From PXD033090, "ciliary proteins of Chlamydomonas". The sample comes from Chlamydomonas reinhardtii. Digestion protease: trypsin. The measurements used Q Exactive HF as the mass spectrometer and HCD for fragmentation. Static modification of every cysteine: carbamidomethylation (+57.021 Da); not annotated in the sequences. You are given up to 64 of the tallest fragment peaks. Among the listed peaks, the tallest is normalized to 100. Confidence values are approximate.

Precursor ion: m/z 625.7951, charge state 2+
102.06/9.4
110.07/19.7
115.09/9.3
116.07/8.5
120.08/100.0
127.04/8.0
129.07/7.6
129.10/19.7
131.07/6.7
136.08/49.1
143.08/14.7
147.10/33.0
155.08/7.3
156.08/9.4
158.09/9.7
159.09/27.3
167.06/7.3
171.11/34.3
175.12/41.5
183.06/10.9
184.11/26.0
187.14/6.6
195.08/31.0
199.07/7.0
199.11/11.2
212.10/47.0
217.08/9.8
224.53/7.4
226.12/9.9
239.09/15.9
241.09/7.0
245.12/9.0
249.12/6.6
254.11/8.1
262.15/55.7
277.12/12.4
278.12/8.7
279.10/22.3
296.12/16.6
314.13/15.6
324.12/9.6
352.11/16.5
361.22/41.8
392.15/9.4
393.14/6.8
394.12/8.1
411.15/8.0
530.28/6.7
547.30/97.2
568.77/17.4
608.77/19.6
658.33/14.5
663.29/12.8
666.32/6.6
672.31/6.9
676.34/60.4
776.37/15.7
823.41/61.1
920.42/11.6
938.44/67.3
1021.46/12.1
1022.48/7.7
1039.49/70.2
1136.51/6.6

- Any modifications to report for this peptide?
  No reportable modification.

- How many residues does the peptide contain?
  The peptide has 10 residues.

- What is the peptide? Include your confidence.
  NPTDFEWVSR [99%]

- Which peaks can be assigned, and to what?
  102.06 (imm E), 120.08 (imm F), 158.09 (y1-NH3), 159.09 (imm W), 171.11 (int. PT-CO), 175.12 (y1), 184.11 (a2), 195.08 (b2-NH3), 199.07 (int. TD-H2O), 199.11 (int. PT), 212.10 (b2), 217.08 (int. TD), 245.12 (y2-NH3), 249.12 (int. FE-CO), 262.15 (y2), 277.12 (int. FE), 296.12 (b3-NH3), 314.13 (int. PTD), 361.22 (y3), 392.15 (int. DFE), 411.15 (b4-NH3), 547.30 (y4), 568.77 (y9 2+), 658.33 (y5-H2O), 676.34 (y5), 823.41 (y6), 920.42 (y7-H2O), 938.44 (y7), 1039.49 (y8)

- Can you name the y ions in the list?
  y1, y2, y3, y4, y5, y6, y7, y8 and y9.